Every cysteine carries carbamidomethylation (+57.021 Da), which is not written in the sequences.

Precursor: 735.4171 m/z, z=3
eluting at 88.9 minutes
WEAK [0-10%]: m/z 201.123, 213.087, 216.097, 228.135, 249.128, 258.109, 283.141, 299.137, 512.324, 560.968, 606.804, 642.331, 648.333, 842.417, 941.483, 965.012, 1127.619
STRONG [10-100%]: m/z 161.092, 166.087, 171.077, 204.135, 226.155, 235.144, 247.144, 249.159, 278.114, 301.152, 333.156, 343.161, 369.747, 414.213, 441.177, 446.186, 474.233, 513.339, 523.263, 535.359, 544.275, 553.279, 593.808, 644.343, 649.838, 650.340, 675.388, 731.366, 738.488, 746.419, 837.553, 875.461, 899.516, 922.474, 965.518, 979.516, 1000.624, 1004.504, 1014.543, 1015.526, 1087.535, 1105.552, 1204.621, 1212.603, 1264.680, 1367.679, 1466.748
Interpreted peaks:
201.123 → internal TV
204.135 → y2
226.155 → internal PK
369.747 → y7++
512.324 → b4
513.339 → y5
535.359 → internal PKPLV
544.275 → b9-H2O++
553.279 → b9++
593.808 → b10-H2O++
675.388 → b5
738.488 → y7
746.419 → b6
837.553 → y8
875.461 → b7
1000.624 → y9
1004.504 → b8
1087.535 → b9-H2O
1105.552 → b9
1204.621 → b10
1367.679 → b11
1466.748 → b12
Possible identities:
1) RLLEYAEETVYVPKPLVGK, confident, 99%
PTMs: none
Formula: C103H166N24O29
Error: +1.9 ppm
Share of listed intensity explained: 50%
Bonds covered: 11 of 18
Protein match: Agenet-like domain-containing protein (NEMVEDRAFT_v1g202420, A7RUN8)
Taxon: Nematostella vectensis
Neutral mass: 2203.229 Da
Order not shown by the fragments: R1-E4, P13-K14, P15-V17, G18-K19

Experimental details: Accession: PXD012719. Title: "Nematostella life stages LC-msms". Taxonomy: Nematostella vectensis. Enzyme used for proteolysis: trypsin. Instrument: Q Exactive (fragmentation by HCD).